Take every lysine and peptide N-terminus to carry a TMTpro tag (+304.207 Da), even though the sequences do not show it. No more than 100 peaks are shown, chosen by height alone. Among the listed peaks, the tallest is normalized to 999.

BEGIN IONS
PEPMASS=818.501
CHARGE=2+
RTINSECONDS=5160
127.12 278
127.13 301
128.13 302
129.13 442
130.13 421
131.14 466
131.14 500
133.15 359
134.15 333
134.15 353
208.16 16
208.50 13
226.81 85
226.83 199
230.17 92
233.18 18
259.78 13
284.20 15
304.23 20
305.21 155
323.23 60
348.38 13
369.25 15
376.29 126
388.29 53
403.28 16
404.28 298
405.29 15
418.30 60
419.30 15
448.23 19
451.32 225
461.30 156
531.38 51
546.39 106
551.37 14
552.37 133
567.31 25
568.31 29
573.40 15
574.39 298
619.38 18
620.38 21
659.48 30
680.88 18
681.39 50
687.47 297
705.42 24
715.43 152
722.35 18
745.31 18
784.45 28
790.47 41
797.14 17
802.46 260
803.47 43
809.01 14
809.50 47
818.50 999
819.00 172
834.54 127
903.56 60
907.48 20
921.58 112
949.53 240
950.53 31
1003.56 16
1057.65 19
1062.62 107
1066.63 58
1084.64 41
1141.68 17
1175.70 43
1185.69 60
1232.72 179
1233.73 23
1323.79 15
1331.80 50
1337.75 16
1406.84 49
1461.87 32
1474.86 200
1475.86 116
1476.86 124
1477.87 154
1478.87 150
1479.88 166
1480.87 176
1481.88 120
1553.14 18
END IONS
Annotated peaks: 127.12: tag reporter | 127.13: tag reporter | 128.13: tag reporter | 129.13: tag reporter | 130.13: tag reporter | 131.14: tag reporter | 131.14: tag reporter | 133.15: tag reporter | 134.15: tag reporter | 134.15: tag reporter | 284.20: int(GLL) | 305.21: whole tag | 376.29: a1 | 404.28: b1 | 405.29: b1 13C | 451.32: y1 | 461.30: b2 | 546.39: a3 | 552.37: y2 | 574.39: b3 | 659.48: a4 | 687.47: b4 | 715.43: y3 | 784.45: y4-H2O | 802.46: y4 | 803.47: y4 13C | 809.50: parent-H2O^2+ | 818.50: parent^2+ | 819.00: parent^2+ 13C | 834.54: b5 | 903.56: b6-H2O | 921.58: b6 | 949.53: y5 | 950.53: y5 13C | 1062.62: y6 | 1066.63: b7-H2O | 1084.64: b7 | 1175.70: y7 | 1185.69: b8 | 1232.72: y8 | 1233.73: y8 13C
Best candidate: VGLLFSYTK
Probability correct: 0.99
Molecular formula: C66[13C]14H128N12[15N]4O19
Intensity explained: 77%
Cleavages seen: 8 of 8
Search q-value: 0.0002
From protein: Uncharacterized protein (Bd1448, Q6MN17)
Residues: 746-754
Order not fixed by the main ion series: none

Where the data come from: The sample originates from Bdellovibrio bacteriovorus HD100. Conditions of this sample: strain: HD100 and K-12 MG1655; material: cell pellet; genotype: wild type; medium: Ca/HEPES buffer. Digest: trypsin. MS used: Orbitrap Fusion Lumos.